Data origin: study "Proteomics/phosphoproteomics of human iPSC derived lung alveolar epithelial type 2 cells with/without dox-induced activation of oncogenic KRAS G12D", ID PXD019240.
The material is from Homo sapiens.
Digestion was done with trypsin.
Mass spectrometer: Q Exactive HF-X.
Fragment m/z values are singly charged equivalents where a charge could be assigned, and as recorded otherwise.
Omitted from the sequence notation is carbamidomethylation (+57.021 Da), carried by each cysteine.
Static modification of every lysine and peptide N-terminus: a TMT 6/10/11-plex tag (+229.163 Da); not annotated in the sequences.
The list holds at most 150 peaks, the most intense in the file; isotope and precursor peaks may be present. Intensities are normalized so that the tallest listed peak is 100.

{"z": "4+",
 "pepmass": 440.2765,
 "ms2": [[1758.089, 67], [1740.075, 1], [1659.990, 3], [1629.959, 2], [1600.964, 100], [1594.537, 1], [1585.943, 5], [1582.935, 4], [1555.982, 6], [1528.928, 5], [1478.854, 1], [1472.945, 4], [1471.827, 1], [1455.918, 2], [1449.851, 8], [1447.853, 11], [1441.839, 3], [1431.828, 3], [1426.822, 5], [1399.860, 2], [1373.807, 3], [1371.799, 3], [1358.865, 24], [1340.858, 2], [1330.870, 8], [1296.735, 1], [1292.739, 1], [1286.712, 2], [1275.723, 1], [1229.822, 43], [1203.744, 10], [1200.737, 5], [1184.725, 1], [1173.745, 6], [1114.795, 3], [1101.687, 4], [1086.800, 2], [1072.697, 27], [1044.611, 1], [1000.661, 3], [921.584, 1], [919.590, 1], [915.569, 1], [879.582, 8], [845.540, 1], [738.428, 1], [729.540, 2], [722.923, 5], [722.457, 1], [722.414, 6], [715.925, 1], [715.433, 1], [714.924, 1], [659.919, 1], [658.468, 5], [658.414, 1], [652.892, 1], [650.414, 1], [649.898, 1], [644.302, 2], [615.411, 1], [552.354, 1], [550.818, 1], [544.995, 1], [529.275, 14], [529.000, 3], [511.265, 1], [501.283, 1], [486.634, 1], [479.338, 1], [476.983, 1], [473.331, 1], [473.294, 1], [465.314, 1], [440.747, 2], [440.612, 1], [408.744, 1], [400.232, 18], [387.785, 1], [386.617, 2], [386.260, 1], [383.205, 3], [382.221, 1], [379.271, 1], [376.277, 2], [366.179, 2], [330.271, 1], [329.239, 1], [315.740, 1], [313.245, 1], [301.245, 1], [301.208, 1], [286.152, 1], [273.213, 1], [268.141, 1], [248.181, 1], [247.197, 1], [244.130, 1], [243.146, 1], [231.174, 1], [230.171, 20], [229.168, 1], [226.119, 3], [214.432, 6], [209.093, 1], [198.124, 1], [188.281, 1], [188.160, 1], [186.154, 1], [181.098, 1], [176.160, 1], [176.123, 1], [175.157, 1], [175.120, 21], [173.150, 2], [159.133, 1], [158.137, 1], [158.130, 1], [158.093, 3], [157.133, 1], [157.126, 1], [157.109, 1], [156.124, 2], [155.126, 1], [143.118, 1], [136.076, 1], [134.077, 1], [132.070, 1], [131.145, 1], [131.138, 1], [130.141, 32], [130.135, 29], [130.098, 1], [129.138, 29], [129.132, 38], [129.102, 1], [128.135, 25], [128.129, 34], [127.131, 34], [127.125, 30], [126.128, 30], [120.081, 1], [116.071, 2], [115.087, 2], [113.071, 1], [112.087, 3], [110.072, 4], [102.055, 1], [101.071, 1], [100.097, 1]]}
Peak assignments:
| m/z | ion |
|---|---|
| 1758.089 | precursor |
| 1229.822 | b5 |
| 129.132 | reporter ion |
| 127.131 | reporter ion |
| 128.129 | reporter ion |
| 130.141 | reporter ion |
| 127.125 | reporter ion |
| 126.128 | reporter ion |
| 130.135 | reporter ion |
| 129.138 | reporter ion |
| 128.135 | reporter ion |
| 1358.865 | b6 |
| 175.120 | y1 |
| 230.171 | cleaved tag |
| 400.232 | y3 |
| 529.275 | y4 |
| 1330.870 | a6 |
| 658.468 | b2 |
| 112.087 | immonium R-NH3 |
| 158.093 | y1-NH3 |
| 383.205 | y3-NH3 |
| 1114.795 | b4 |
| 1455.918 | b7 |
| 1340.858 | b6-H2O |
| 1086.800 | a4 |
| 644.302 | y5 |
| 729.540 | a3 |
| 231.174 | cleaved tag iso1 |
| 286.152 | y2-NH3 |
| 511.265 | y4-H2O |
| 131.138 | reporter ion |
| 301.208 | b1 |
| 550.818 | y7²⁺ |
| 131.145 | reporter ion |
| 102.055 | immonium E |
| 273.213 | a1 |
| 157.109 | y1-H2O |
| 176.123 | y1 iso1 |
| 379.271 | b3²⁺ |
| 486.634 | y8³⁺ |
| 501.283 | y6²⁺ |
| 382.221 | y3-H2O |
| 101.071 | immonium Q |
| 615.411 | b5²⁺ |
Peptide call: AKVKDEPQR
Certainty: very high, 99%
Alternatives: n/a
Modifications: only the fixed ones
Stretches of unproven order: none